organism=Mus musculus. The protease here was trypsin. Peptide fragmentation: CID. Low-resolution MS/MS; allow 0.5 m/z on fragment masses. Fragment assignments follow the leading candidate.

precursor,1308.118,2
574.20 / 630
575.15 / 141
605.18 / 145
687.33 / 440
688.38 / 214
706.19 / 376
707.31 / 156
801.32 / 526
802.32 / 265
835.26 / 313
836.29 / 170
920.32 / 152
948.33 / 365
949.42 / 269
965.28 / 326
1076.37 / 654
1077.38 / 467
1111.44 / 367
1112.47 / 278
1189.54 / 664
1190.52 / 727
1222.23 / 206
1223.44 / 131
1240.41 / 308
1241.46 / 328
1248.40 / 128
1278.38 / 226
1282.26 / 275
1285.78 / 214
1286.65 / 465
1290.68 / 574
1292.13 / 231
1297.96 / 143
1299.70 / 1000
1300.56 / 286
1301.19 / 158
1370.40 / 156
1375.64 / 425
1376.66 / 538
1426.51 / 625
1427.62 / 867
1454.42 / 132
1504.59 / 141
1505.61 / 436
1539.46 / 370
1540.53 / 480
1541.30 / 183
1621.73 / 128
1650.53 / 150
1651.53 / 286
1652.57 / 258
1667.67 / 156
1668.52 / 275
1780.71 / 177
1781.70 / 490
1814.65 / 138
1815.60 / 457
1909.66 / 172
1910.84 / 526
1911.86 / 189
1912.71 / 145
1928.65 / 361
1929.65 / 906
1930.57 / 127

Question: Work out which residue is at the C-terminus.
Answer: Arginine, symbol R.

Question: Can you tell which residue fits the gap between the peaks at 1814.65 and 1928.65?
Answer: It works out to 114.00, which fits asparagine (N) (residue mass 114.04).

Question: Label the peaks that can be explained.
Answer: 605.18 y(5); 706.19 y(6) +T; 835.26 y(7) +E; 1111.44 y(9) +FE; 1240.41 y(10) +E; 1426.51 y(12) +GE; 1539.46 y(13) +L; 1667.67 y(14) +Q; 1814.65 y(15) +F; 1928.65 y(16) +N; 574.20 b(3) +(tmt)-NTE; 687.33 b(4) +I; 801.32 b(5) +N; 948.33 b(6) +F; 1076.37 b(7) +Q; 1189.54 b(8) +L; 1375.64 b(10) +GE; 1504.59 b(11) +E; 1780.71 b(13) +FE; 1909.66 b(14) +E; 1650.53 y(14)-17; 920.32 a(6); 575.15 b(3) isotope; 688.38 b(4) isotope; 707.31 y(6) isotope; 802.32 b(5) isotope; 836.29 y(7) isotope; 949.42 b(6) isotope; 1077.38 b(7) isotope; 1112.47 y(9) isotope

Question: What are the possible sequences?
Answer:
- (tmt)-NTEINFQLGEEFEETSIDDR [almost certain]